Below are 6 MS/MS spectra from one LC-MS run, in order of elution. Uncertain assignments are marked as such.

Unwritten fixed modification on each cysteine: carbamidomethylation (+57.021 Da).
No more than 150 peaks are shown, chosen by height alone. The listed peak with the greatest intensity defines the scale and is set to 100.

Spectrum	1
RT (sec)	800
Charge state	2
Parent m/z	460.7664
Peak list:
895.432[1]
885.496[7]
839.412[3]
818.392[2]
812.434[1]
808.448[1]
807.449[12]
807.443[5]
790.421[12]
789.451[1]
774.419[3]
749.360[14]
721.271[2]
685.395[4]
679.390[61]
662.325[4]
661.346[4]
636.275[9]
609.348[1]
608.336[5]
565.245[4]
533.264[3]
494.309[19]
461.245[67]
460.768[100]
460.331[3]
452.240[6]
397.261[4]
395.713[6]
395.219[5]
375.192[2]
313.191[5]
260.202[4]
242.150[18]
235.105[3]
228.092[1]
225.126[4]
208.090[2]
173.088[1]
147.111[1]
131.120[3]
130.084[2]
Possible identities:
1. LQANPHLK | 99%
Chemical formula: C41H69N13O11
Calculated monoisotopic mass: 919.5240 Da
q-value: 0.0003
Annotated peaks: 130.084 -> y1-NH3, 147.111 -> y1, 225.126 -> b2-NH3, 242.150 -> b2, 260.202 -> y2, 313.191 -> b3, 395.713 -> y7-NH3++, 397.261 -> y3, 460.768 -> precursor++, 494.309 -> y4, 661.346 -> b6, 679.390 -> y6, 774.419 -> b7, 790.421 -> y7-NH3, 807.449 -> y7, 808.448 -> y7 13C

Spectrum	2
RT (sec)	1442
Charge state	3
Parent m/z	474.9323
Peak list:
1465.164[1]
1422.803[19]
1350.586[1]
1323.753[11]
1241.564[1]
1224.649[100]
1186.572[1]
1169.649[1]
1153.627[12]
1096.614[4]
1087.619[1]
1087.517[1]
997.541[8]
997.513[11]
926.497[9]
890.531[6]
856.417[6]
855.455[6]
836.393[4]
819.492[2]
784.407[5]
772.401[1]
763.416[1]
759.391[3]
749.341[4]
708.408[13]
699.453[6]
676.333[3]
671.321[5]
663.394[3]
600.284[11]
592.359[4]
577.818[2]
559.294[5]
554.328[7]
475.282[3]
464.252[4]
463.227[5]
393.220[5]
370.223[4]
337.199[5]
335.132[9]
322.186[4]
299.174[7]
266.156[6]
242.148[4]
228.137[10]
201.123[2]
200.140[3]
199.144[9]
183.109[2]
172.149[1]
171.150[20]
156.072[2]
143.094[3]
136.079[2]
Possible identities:
1. VVAGVATALGHKYH | 60%
Annotated peaks: 136.079 -> Y immonium, 171.150 -> a2, 199.144 -> b2, 242.148 -> int ALG, 299.174 -> int AGVA, 926.497 -> y8, 997.513 -> y9, 1087.619 -> b12-NH3, 1153.627 -> y11, 1224.649 -> y12

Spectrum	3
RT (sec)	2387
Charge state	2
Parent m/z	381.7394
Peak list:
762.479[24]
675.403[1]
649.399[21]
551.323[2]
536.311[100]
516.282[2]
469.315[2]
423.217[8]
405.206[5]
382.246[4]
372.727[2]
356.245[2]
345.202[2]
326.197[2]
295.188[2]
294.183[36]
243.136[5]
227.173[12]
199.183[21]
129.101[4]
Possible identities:
1. ILSSKSK | 35%
2. LLSSKSK | 35%
The sequence fits with Ile and with Leu.
Annotated peaks for the first candidate: 129.101 -> y1-H2O, 199.183 -> a2, 227.173 -> b2, 536.311 -> y5, 649.399 -> y6

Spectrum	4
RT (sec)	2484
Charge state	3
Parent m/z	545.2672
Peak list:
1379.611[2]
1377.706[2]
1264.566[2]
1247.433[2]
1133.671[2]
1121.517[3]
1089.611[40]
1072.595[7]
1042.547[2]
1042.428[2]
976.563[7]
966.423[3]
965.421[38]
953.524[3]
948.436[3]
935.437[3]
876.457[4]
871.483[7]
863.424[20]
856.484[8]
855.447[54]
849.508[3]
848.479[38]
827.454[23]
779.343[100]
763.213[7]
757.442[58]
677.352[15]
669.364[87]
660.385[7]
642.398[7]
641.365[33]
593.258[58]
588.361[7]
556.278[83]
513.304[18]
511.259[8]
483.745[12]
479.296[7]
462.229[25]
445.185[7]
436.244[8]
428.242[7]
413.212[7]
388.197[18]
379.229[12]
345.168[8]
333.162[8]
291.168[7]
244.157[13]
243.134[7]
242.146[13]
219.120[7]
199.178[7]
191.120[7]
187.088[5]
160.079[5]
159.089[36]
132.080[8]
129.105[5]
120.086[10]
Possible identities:
1. RSSGPALWWMNGSGK | 90%
Chemical formula: C72H108N22O20S
Calculated monoisotopic mass: 1632.7831 Da
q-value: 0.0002
Annotated peaks: 159.089 -> W immonium, 291.168 -> y3, 388.197 -> b4, 462.229 -> y5, 556.278 -> b6, 593.258 -> y6, 669.364 -> b7, 779.343 -> y7, 827.454 -> a8, 855.447 -> b8, 965.421 -> y8, 966.423 -> y8 13C

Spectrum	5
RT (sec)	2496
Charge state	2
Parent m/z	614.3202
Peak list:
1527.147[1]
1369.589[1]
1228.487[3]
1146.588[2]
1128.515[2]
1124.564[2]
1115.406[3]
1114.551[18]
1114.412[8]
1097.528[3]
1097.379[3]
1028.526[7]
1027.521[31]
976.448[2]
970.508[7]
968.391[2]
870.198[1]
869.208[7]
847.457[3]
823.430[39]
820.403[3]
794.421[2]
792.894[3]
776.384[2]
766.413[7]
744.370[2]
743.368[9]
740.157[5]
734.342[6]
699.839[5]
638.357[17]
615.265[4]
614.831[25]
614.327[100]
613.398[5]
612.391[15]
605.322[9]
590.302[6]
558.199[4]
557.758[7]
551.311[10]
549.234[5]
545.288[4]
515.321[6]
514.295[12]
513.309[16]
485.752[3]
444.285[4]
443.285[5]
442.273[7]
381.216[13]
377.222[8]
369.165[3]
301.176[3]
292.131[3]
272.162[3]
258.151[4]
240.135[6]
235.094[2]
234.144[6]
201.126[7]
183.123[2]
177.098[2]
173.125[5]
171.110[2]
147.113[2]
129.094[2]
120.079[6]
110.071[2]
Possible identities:
1. LSGFGQSGIFSK | 99%
Chemical formula: C56H86N14O17
Calculated monoisotopic mass: 1226.6295 Da
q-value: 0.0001
Annotated peaks: 120.079 -> F immonium, 147.113 -> y1, 201.126 -> b2, 234.144 -> y2, 240.135 -> b3-H2O, 292.131 -> int SGF, 381.216 -> y3, 485.752 -> y9++, 551.311 -> y5, 590.302 -> b6, 605.322 -> precursor-H2O++, 614.327 -> precursor++, 614.831 -> precursor++ 13C, 638.357 -> y6, 734.342 -> b8, 766.413 -> y7, 823.430 -> y8, 970.508 -> y9, 1027.521 -> y10, 1028.526 -> y10 13C, 1097.528 -> y11-NH3, 1114.551 -> y11

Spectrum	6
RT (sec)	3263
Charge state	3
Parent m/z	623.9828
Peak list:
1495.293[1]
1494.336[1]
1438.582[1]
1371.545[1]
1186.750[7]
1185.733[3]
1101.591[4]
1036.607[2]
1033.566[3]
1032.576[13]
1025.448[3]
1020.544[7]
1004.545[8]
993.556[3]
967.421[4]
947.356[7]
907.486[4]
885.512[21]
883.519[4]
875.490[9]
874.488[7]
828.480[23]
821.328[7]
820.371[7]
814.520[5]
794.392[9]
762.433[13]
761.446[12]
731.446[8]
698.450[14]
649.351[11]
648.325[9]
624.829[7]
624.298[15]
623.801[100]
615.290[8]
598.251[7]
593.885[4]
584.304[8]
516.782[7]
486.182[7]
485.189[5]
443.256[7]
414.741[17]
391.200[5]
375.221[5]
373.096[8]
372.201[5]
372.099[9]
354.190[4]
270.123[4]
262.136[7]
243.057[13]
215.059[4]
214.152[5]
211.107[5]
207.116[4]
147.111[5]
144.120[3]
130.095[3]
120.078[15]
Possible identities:
1. LYNTCSVFGPDGSLLVK | 90%
Chemical formula: C84H132N20O26S
Calculated monoisotopic mass: 1868.9342 Da
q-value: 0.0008
Annotated peaks: 147.111 -> y1, 391.200 -> b3, 414.741 -> y8++, 443.256 -> y9++, 516.782 -> y10++, 820.371 -> b7-H2O, 828.480 -> y8, 885.512 -> y9, 967.421 -> b8-H2O, 1025.448 -> b9-NH3, 1032.576 -> y10

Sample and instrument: The proteins had been digested by trypsin.